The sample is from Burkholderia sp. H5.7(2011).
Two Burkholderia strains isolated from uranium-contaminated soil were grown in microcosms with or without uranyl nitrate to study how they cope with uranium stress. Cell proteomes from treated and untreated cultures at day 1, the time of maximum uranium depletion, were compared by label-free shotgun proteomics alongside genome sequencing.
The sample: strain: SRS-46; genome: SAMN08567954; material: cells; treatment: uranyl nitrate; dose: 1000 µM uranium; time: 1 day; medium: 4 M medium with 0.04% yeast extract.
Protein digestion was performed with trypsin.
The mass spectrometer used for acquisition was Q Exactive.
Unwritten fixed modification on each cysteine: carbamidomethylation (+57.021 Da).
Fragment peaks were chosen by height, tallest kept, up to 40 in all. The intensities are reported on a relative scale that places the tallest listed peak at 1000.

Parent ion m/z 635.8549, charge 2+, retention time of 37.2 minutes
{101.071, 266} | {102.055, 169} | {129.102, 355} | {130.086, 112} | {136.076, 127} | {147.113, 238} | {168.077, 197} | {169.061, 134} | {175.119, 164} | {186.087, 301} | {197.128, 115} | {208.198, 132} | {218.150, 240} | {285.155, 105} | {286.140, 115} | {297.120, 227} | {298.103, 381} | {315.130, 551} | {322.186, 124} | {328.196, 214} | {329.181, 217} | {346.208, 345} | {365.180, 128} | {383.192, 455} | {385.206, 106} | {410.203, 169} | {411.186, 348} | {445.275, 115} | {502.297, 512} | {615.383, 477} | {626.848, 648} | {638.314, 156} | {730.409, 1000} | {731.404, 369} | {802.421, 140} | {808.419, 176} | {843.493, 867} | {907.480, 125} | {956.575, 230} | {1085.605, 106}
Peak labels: a1 (101.07), Imm-E (102.06), y1-H2O (129.10), y1-NH3 (130.09), y1 (147.11), b2-H2O (168.08), b2-NH3 (169.06), b2 (186.09), y2 (218.15), int(GVQ) (285.16), int(DLG) (286.14), b3-H2O (297.12), b3-NH3 (298.10), b3 (315.13), y3-H2O (328.20), y3-NH3 (329.18), y3 (346.21), int(DLGV) (385.21), b4-H2O (410.20), b4-NH3 (411.19), y4 (445.28), y5 (502.30), y6 (615.38), prec-H2O^2 (626.85), b6-H2O (638.31), y7 (730.41), b8-H2O (808.42), y8 (843.49), b9-H2O (907.48), y9 (956.58)
Interpretation: QGEIIDLGVQAK
Reliability: almost certain, 99%
Molecular formula: C55H95N15O19 | Error: +1.9 ppm | Intensity explained: 83% | Backbone bonds with an ion: 10 of 11 | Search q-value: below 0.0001 | Observed mass: 1269.695 Da | Order not shown by the fragments: Q1-G2